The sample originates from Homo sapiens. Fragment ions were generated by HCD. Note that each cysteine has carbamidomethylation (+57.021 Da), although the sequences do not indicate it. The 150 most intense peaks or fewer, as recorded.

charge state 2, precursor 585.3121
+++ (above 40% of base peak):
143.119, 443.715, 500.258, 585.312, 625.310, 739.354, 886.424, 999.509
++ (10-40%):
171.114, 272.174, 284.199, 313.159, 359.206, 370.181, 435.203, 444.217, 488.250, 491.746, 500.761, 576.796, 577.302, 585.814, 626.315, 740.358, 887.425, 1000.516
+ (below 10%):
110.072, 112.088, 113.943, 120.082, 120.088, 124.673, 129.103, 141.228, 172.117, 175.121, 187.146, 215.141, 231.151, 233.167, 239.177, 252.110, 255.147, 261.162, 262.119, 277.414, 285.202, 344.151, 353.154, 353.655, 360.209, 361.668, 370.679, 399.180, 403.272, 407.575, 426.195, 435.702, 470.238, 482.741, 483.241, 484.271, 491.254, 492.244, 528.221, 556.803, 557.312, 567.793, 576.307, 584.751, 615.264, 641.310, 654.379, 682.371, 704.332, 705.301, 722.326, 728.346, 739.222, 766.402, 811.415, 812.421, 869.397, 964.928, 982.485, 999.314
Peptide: GILFNHESPR (prob. 99%)
Mods: none
Chemical formula: C52H80N16O15
Theoretical neutral mass: 1168.5989 Da
Precursor mass error: +9.2 ppm
Intensity explained: 93%
Protein's organism: Homo sapiens
Neutral mass: 1168.610 Da
Order not fixed by the main ion series: none
Peak identities:
y1+ 175.121
y2+ 272.174
y3+ 359.206
y4+ 488.250
y5+ 625.310
y5++ 313.159
y6+ 739.354
y6++ 370.181
y7+ 886.424
y7++ 443.715
y8+ 999.509
y8++ 500.258
y9++ 556.803
b2+ 171.114
b3+ 284.199
b6+ 682.371
b7+ 811.415
y2-NH3+ 255.147
y4-H2O+ 470.238
y6-NH3+ 722.326
y6-NH3++ 361.668
y7-NH3+ 869.397
y7-NH3++ 435.203
y8-NH3+ 982.485
y8-H2O++ 491.254
y8-NH3++ 491.746
a2+ 143.119
a6+ 654.379
parent-H2O++ 576.307
parent-NH3++ 576.796
parent++ 585.312
internal LF-CO 233.167
internal NH 252.110
internal LF 261.162
internal FN 262.119
internal FNH 399.180
internal FNHE 528.221
imm H 110.072
imm R-NH3 112.088
imm F 120.082
b2+ isotope 172.117
b3+ isotope 285.202
y3+ isotope 360.209
y6++ isotope 370.679
y7-NH3++ isotope 435.702
y7++ isotope 444.217
y8-NH3++ isotope 492.244
y8++ isotope 500.761
parent-NH3++ isotope 577.302
parent++ isotope 585.814
y5+ isotope 626.315
y6+ isotope 740.358
b7+ isotope 812.421
y7+ isotope 887.425
y8+ isotope 1000.516